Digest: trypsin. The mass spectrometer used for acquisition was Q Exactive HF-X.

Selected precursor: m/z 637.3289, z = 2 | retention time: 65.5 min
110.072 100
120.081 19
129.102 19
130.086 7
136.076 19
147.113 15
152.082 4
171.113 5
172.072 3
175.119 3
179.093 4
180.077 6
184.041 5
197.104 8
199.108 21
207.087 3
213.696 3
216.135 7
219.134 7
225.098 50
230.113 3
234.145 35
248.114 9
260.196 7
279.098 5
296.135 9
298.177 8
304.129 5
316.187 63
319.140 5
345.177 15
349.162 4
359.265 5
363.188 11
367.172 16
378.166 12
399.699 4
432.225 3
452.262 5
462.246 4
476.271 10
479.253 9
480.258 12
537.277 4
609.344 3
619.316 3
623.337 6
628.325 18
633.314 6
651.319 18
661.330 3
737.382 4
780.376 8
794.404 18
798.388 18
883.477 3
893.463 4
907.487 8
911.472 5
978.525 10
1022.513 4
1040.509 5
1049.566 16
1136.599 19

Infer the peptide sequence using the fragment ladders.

Given a precursor m/z of 637.3289 and a charge of 2+, the neutral mass equals 1272.643 Da.

y series (read from the C-terminus; start 19.018, water plus a proton):
y1 147.113: +128.095 = K
y2 234.145: +87.032 = S
y3 363.188: +129.043 = E
y4 476.271: +113.083 = L/I
y5 623.337: +147.066 = F
y6 737.382: +114.045 = N
y7 794.404: +57.022 = G
y8 907.487: +113.083 = L/I
y9 978.525: +71.038 = A
y10 1049.566: +71.041 = A
y11 1136.599: +87.033 = S
Between the last y ion and the whole peptide (MH+): 137.05 = H

The b ladder begins at 1.007 (a proton) and is read from the N-terminus:
b2 225.098: +224.091 = a mass that would fit H + S
b3 296.135: +71.037 = A
b4 367.172: +71.037 = A
b5 480.258: +113.086 = L/I
b6 537.277: +57.019 = G
b7 651.319: +114.042 = N
b8 798.388: +147.069 = F
b9 911.472: +113.084 = L/I
b10 1040.509: +129.037 = E
Interval from the last b ion to the full peptide (MH+ less H2O): 215.13 = a mass that would fit K + S

HSAAIGNFLESK, calculated mass 1272.646 Da, is the peptide that was matched. The steps do not tell L from I, so the letters chosen there are not shown by the ladders.

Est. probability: 0.99
Ions assigned: 110.072 = immonium H, 120.081 = immonium F, 129.102 = y1-18, 130.086 = y1-17, 147.113 = y1, 171.113 = int(IG), 172.072 = int(GN), 197.104 = a2, 207.087 = b2-18, 216.135 = y2-18, 225.098 = b2, 230.113 = int(SAA), 234.145 = y2, 296.135 = b3, 319.140 = int(GNF), 345.177 = y3-18, 349.162 = b4-18, 363.188 = y3, 367.172 = b4, 399.699 = b8^2, 432.225 = int(IGNF), 452.262 = a5, 462.246 = b5-18, 476.271 = y4, 480.258 = b5, 537.277 = b6, 623.337 = y5, 628.325 = prec-18^2, 633.314 = b7-18, 651.319 = b7, 737.382 = y6, 780.376 = b8-18, 794.404 = y7, 798.388 = b8, 883.477 = a9, 893.463 = b9-18, 907.487 = y8, 911.472 = b9, 978.525 = y9, 1022.513 = b10-18, 1040.509 = b10, 1049.566 = y10, 1136.599 = y11